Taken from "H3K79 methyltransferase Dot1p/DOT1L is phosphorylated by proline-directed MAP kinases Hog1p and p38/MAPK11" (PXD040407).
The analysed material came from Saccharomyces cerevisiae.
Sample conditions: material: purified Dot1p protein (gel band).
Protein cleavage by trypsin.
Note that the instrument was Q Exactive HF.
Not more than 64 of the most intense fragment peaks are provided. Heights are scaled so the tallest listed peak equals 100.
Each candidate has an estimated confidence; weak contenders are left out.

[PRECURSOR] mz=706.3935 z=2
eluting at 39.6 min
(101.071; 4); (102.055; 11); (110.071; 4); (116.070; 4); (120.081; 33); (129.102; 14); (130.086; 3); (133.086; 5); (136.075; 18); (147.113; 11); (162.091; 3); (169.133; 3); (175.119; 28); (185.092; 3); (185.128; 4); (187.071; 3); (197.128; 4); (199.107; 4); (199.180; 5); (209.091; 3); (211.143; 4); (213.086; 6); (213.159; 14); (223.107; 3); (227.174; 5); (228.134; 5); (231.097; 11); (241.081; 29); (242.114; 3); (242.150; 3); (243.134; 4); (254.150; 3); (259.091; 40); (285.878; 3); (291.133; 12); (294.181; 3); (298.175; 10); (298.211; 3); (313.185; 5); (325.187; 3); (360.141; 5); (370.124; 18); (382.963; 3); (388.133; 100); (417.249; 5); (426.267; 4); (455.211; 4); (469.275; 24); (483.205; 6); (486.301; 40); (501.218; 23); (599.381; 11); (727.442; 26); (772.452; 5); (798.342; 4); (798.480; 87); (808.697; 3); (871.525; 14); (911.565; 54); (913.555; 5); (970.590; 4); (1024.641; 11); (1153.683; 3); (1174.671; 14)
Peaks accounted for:
ion	m/z
Q immonium	101.07
E immonium	102.06
a1	116.07
y1	175.12
int IA	185.13
int PT	199.11
int LI-CO	199.18
int IP	211.14
int LI	227.17
a2	231.10
b2-H2O	241.08
int QI	242.15
int EL	243.13
b2	259.09
int LIA	298.21
int IAQ	313.19
a3	360.14
b3-H2O	370.12
b3	388.13
int LIAQ	426.27
y4-NH3	469.28
b4-H2O	483.21
y4	486.30
b4	501.22
y5	599.38
y6	727.44
y7	798.48
y8	911.57
y9	1024.64
y10	1153.68
Candidate: [+42.0106]-TDELIAQIPTLR
Assignment confidence: leaning
Precursor neutral mass: 1410.772 Da